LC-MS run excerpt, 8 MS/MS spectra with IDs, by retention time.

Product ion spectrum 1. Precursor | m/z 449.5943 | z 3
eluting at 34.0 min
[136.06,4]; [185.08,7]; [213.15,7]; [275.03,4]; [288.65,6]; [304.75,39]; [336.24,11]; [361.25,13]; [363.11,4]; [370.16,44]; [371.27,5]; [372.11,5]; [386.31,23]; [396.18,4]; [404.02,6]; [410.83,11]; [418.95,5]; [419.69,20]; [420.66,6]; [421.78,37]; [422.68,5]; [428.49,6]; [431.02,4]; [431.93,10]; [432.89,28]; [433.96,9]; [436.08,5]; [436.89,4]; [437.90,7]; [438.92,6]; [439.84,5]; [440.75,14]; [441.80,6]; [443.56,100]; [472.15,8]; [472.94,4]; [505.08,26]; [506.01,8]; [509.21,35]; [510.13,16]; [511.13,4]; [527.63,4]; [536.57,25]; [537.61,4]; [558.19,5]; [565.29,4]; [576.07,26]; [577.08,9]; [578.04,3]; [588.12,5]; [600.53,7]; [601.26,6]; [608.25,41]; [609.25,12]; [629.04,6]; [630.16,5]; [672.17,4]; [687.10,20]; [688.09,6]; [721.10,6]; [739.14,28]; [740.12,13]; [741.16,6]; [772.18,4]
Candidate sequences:
1. KGPLIVYATEGAK - 99%
Modified residues: none
Molecular formula: C62H103N15O18
Calculated monoisotopic mass: 1345.7606 Da
Precursor error: +0.4 ppm
Neutral mass: 1345.761 Da
Order not shown by the fragments: K1-L4, A12-K13
Peak labels: [(275.03, "y3"), (288.65, "y6(2+)"), (304.75, "b6(2+)"), (361.25, "y7-18(2+)"), (370.16, "y7(2+)"), (386.31, "b7(2+)"), (396.18, "b4"), (404.02, "y4"), (419.69, "y8(2+)"), (421.78, "b8(2+)"), (443.56, "precursor-18(3+)"), (472.15, "b9(2+)"), (505.08, "y5"), (506.01, "y5+i"), (509.21, "b5"), (510.13, "b5+i"), (536.57, "b10(2+)"), (565.29, "b11(2+)"), (576.07, "y6"), (577.08, "y6+i"), (608.25, "b6"), (609.25, "b6+i"), (739.14, "y7"), (740.12, "y7+i")]

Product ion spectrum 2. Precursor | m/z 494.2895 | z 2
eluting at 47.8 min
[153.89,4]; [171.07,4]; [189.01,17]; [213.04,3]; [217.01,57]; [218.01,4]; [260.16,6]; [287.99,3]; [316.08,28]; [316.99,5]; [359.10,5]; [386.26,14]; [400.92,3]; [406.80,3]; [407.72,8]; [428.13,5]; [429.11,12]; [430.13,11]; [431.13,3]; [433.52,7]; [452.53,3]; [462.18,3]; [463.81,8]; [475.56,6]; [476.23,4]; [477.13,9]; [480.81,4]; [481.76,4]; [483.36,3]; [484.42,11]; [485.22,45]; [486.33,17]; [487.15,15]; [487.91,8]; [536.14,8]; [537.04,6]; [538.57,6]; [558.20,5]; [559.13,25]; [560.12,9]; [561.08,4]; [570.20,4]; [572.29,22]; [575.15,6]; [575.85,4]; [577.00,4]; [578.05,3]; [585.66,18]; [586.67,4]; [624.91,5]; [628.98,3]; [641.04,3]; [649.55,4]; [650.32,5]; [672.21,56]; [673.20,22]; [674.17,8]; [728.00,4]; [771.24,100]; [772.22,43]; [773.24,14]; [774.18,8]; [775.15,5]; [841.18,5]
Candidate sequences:
1. SEVLEAVLK - 99%
Modified residues: none
Molecular formula: C44H78N10O15
Calculated monoisotopic mass: 986.5648 Da
Precursor error: -0.4 ppm
Neutral mass: 986.564 Da
Order not shown by the fragments: S1-E2
Peak labels: [(189.01, "a2"), (217.01, "b2"), (260.16, "y2"), (287.99, "a3"), (316.08, "b3"), (359.10, "y3"), (386.26, "y7(2+)"), (429.11, "b4"), (485.22, "precursor-18(2+)"), (558.20, "b5"), (559.13, "y5"), (560.12, "y5+i"), (672.21, "y6"), (673.20, "y6+i"), (771.24, "y7"), (772.22, "y7+i"), (841.18, "b8")]

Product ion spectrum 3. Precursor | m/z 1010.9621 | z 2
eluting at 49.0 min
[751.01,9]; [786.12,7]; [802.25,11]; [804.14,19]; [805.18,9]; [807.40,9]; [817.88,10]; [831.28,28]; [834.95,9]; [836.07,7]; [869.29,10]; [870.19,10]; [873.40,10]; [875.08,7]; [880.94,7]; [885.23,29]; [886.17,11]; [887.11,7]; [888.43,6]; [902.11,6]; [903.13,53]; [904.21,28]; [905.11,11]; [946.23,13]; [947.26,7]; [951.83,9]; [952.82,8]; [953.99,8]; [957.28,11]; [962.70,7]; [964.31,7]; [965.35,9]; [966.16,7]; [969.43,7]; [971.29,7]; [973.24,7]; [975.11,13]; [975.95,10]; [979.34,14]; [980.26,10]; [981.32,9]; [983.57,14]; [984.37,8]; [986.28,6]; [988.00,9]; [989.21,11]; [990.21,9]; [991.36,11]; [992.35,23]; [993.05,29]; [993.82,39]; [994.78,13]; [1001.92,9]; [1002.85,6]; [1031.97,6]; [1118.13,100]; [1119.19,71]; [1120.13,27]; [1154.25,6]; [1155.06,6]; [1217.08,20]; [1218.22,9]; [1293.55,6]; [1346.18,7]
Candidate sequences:
1. TPVFTEEVPGENAEGEGMK - 90%
Modified residues: none
Molecular formula: C86H133N21O33S
Calculated monoisotopic mass: 2019.9095 Da
Precursor error: +0.1 ppm
Neutral mass: 2019.910 Da
Order not shown by the fragments: T1-E6, P9-G10, N12-K19
Peak labels: [(786.12, "b7-18"), (804.14, "b7"), (805.18, "b7+i"), (834.95, "y8"), (875.08, "a8"), (885.23, "b8-18"), (886.17, "b8-18+i"), (903.13, "b8"), (904.21, "b8+i"), (964.31, "y9"), (1001.92, "precursor-18(2+)"), (1118.13, "y11"), (1119.19, "y11+i"), (1346.18, "y13")]

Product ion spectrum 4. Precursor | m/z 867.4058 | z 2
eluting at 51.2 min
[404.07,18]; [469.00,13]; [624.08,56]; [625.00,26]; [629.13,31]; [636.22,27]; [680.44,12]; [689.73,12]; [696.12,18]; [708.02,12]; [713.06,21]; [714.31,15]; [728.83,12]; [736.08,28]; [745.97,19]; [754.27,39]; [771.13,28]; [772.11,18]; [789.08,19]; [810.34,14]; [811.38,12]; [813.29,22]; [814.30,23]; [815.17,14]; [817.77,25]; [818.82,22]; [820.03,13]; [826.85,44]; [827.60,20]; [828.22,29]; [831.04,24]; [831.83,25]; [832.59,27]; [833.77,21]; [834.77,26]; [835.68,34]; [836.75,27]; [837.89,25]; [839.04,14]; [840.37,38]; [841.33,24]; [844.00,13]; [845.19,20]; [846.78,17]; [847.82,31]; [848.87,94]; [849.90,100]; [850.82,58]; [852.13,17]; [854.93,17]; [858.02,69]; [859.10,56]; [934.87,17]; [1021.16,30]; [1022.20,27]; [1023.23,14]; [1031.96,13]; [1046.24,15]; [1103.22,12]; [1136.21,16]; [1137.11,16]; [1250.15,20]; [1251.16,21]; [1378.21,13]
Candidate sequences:
1. LLEQNDYSFGYDAAK - 99%
Modified residues: none
Molecular formula: C78H112N18O27
Calculated monoisotopic mass: 1732.7944 Da
Precursor error: +1.5 ppm
Neutral mass: 1732.797 Da
Order not shown by the fragments: Y7-S8, G10-Y11, D12-K15
Peak labels: [(404.07, "y4"), (624.08, "y6"), (625.00, "y6+i"), (689.73, "y12(2+)"), (696.12, "b6-17"), (713.06, "b6"), (754.27, "y13(2+)"), (771.13, "y7"), (772.11, "y7+i"), (1021.16, "y9"), (1136.21, "y10"), (1250.15, "y11"), (1378.21, "y12")]

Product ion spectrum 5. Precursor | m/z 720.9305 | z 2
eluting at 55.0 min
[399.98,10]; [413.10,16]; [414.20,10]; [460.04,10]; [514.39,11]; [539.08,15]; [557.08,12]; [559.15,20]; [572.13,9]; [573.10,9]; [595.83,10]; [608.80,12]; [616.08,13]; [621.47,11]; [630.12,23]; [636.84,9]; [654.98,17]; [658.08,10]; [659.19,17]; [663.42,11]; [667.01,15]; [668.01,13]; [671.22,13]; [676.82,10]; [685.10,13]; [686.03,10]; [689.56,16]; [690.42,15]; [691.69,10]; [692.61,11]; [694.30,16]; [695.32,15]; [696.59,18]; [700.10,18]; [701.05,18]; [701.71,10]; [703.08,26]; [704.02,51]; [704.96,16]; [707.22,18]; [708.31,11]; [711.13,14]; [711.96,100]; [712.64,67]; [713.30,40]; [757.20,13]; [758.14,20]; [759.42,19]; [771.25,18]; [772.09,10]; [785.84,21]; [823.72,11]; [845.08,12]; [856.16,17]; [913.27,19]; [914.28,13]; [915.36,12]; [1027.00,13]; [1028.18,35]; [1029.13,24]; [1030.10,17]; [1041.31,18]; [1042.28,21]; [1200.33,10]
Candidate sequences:
1. QLASQGVVVVLTAR - 98%
Modified residues: none
Molecular formula: C63H113N19O19
Calculated monoisotopic mass: 1439.8460 Da
Precursor error: +0.3 ppm
Neutral mass: 1439.846 Da
Order not shown by the fragments: Q1-S4, L11-R14
Peak labels: [(399.98, "b4"), (460.04, "y4"), (557.08, "a6"), (559.15, "y5"), (658.08, "y6"), (667.01, "b7-17"), (711.96, "precursor-18(2+)"), (712.64, "precursor-17(2+)"), (757.20, "y7"), (856.16, "y8"), (913.27, "y9"), (914.28, "y9+i"), (1041.31, "y10")]

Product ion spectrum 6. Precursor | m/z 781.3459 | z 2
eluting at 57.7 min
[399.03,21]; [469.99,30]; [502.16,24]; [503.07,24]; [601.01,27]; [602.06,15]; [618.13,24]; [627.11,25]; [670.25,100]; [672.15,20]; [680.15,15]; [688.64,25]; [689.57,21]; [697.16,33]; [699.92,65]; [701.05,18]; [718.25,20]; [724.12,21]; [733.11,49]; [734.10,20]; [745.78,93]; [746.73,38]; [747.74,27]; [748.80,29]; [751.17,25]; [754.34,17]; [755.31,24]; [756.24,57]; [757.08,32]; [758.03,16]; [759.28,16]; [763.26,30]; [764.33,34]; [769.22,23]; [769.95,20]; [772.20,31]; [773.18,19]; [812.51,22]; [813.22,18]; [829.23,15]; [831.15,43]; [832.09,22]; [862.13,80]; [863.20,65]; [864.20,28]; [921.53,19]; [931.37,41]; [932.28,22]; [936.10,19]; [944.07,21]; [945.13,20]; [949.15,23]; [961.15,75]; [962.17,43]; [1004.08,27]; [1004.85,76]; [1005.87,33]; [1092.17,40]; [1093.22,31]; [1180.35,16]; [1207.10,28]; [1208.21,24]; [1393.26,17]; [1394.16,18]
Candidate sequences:
1. APWDMVEDDNEIK - 99%
Modified residues: none
Molecular formula: C67H100N16O25S
Calculated monoisotopic mass: 1560.6766 Da
Precursor error: +0.4 ppm
Neutral mass: 1560.677 Da
Order not shown by the fragments: W3-D4, D9-K13
Peak labels: [(469.99, "b4"), (601.01, "b5"), (618.13, "y5"), (697.16, "y11(2+)"), (699.92, "b6"), (701.05, "b6+i"), (733.11, "y6"), (734.10, "y6+i"), (745.78, "y12(2+)"), (772.20, "precursor-18(2+)"), (829.23, "b7"), (862.13, "y7"), (944.07, "b8"), (961.15, "y8"), (962.17, "y8+i"), (1092.17, "y9"), (1093.22, "y9+i"), (1393.26, "y11"), (1394.16, "y11+i")]

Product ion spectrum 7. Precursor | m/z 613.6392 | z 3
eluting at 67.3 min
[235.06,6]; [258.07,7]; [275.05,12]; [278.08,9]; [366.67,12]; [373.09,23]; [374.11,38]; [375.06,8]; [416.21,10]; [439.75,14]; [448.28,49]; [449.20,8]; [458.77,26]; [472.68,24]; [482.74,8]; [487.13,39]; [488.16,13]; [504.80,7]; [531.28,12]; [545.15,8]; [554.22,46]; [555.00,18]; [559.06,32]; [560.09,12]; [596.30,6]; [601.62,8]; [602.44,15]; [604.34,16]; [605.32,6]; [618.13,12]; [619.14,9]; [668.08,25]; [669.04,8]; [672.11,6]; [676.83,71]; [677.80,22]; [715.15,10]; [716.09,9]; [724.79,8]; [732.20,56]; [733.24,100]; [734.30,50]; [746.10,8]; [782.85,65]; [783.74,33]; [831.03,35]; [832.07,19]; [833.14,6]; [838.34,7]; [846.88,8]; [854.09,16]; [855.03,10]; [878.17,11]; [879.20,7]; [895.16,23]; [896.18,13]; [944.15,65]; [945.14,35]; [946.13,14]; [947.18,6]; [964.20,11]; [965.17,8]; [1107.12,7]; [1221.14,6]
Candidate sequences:
1. TPLM(+15.99)QEDIYNMLVQK - 99%
Modified residues: oxidation on M4
Molecular formula: C80H131N19O26S2
Calculated monoisotopic mass: 1837.8954 Da
Precursor error: +0.2 ppm
Neutral mass: 1837.896 Da
Order not shown by the fragments: T1-D7
Peak labels: [(275.05, "y2"), (366.67, "y6(2+)"), (374.11, "y3"), (375.06, "y3+i"), (416.21, "b7(2+)"), (448.28, "y7(2+)"), (472.68, "b8(2+)"), (487.13, "y4"), (488.16, "y4+i"), (504.80, "y8(2+)"), (545.15, "b9-18(2+)"), (554.22, "b9(2+)"), (618.13, "y5"), (676.83, "b11(2+)"), (715.15, "y6-17"), (732.20, "y6"), (733.24, "b12(2+)"), (782.85, "b13(2+)"), (831.03, "b7"), (832.07, "b7+i"), (846.88, "b14(2+)"), (878.17, "y7-17"), (879.20, "y7-17+i"), (895.16, "y7"), (896.18, "y7+i"), (944.15, "b8"), (945.14, "b8+i"), (1107.12, "b9"), (1221.14, "b10")]

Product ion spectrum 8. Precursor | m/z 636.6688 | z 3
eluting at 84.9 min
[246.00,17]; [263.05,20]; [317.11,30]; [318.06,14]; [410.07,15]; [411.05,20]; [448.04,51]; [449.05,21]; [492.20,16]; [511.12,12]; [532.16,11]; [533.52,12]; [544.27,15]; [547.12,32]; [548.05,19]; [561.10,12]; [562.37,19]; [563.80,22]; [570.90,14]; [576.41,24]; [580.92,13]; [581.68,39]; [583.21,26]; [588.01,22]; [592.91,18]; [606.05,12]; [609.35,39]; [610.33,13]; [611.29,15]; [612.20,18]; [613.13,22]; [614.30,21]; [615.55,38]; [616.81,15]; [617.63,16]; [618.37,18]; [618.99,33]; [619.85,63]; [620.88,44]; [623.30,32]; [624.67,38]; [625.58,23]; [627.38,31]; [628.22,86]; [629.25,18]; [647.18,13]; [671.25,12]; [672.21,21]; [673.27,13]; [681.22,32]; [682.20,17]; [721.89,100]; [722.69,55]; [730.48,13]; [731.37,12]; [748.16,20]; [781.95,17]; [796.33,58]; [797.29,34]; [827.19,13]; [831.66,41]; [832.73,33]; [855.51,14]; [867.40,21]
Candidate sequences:
1. AALSAM(+15.99)ASVTEILSVMAAR - 90%
Modified residues: oxidation on M6
Molecular formula: C80H142N22O27S2
Calculated monoisotopic mass: 1906.9856 Da
Precursor error: -0.5 ppm
Neutral mass: 1906.985 Da
Order not shown by the fragments: A1-M6, A7-I12, L13-S14
Peak labels: [(246.00, "y2"), (317.11, "y3"), (448.04, "y4"), (449.05, "y4+i"), (547.12, "y5"), (561.10, "b6"), (581.68, "b12(2+)"), (681.22, "b14(2+)"), (721.89, "b15-18(2+)"), (796.33, "b16(2+)"), (831.66, "b17(2+)"), (867.40, "b18(2+)")]

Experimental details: Enzyme: trypsin. Dissociation method: CID. Fragments were measured at unit resolution, so match them within 0.5 m/z.